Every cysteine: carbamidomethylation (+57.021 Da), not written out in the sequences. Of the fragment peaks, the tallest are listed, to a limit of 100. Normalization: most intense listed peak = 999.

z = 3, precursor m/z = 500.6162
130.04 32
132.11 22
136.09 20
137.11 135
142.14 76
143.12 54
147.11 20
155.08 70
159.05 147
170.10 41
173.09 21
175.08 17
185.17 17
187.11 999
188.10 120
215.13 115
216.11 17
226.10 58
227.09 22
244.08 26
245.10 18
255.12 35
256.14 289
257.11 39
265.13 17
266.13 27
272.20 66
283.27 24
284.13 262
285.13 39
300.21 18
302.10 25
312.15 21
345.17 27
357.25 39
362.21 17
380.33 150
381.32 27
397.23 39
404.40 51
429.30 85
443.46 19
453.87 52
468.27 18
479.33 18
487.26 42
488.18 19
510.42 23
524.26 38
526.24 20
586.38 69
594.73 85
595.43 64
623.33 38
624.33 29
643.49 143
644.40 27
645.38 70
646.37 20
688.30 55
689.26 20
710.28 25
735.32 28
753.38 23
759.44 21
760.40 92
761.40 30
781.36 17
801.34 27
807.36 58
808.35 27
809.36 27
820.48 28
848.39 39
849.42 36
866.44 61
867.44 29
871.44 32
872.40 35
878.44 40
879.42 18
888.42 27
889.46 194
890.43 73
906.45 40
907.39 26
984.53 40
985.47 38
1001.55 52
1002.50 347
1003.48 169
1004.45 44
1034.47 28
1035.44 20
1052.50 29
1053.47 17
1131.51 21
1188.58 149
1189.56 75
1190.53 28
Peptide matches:
1. TIPWLEDR[Label:13C(6)15N(4)]VPQK[Label:13C(6)15N(2)] | very strong, 99%
Mods: a heavy SILAC label on R8 and a heavy SILAC label on K12 | Elemental formula: C56[13C]12H108N12[15N]6O19 | Theoretical neutral mass: 1498.8263 Da | Explained intensity: 56% | Bonds covered: 9 of 11 | Source protein: Alpha-actinin-4 (ACTN4, O43707) | Protein positions: 312-323
Fragment matches:
- y1+, 155.08
- y2+, 283.27
- y3+, 380.33
- y5+, 645.38
- y6+, 760.40
- y7+, 889.46
- y8+, 1002.50
- y9+, 1188.58
- y9++, 594.73
- y10++, 643.49
- y10+++, 429.30
- b2+, 215.13
- b3+, 312.15
- y1-H2O+, 137.11
- y2-NH3+, 266.13
- y8-H2O+, 984.53
- a2+, 187.11
- a3+, 284.13
- imm. W, 159.05
- y3+ iso1, 381.32
- y5+ iso1, 646.37
- y6+ iso1, 761.40
- y7+ iso1, 890.43
- y8+ iso1, 1003.48
- y9+ iso1, 1189.56

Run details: Sample: Homo sapiens. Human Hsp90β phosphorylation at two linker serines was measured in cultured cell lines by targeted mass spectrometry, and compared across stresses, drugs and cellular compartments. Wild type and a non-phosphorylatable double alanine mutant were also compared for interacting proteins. The peptides were measured on Orbitrap Fusion. Fragments were measured at unit resolution, so match them within 0.5 m/z.